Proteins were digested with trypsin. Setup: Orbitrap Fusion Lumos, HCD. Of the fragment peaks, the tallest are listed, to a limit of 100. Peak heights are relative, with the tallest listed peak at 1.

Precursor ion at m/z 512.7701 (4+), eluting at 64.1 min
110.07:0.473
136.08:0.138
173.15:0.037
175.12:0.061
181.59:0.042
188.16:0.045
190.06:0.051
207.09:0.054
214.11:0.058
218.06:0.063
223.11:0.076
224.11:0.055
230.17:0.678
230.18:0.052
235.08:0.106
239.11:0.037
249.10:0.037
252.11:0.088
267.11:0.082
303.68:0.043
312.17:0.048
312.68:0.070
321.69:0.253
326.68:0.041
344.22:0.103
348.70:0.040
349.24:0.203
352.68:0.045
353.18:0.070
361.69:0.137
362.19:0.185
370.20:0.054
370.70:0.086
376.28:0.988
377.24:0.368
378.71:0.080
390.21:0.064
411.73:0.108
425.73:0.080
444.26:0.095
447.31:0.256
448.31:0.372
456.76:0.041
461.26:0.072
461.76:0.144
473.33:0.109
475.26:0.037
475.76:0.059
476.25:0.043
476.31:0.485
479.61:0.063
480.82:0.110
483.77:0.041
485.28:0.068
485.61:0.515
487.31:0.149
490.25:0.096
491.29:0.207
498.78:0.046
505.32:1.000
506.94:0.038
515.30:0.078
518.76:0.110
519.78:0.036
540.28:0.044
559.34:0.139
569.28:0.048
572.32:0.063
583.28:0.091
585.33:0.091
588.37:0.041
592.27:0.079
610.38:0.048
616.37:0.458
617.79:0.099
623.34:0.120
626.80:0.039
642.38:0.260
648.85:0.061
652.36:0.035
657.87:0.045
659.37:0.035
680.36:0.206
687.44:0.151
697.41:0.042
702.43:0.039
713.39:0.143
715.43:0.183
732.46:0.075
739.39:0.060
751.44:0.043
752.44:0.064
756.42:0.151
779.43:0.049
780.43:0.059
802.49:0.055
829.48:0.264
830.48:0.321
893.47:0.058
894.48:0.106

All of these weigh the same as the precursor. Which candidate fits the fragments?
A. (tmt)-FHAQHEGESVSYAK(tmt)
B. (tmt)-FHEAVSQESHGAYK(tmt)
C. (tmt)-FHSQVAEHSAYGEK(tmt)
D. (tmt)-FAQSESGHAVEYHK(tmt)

Selected: A, (tmt)-FHAQHEGESVSYAK(tmt). Number of matched b and y ions: 12 for A, 3 for B, 3 for C and 2 for D.

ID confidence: secure
Interpreted peaks:
376.28  y1+ +K(tmt)
447.31  y2+ +A
610.38  y3+ +Y
697.41  y4+ +S
377.24  b1+ +(tmt)-F
585.33  b3+ +HA
713.39  b4+ +Q
425.73  b5++ +H
490.25  b6++ +E
518.76  b7++ +G
583.28  b8++ +E
626.80  b9++ +S
617.79  b9-H2O++
349.24  a1+
110.07  Imm-H
136.08  Imm-Y
230.17  cleaved tag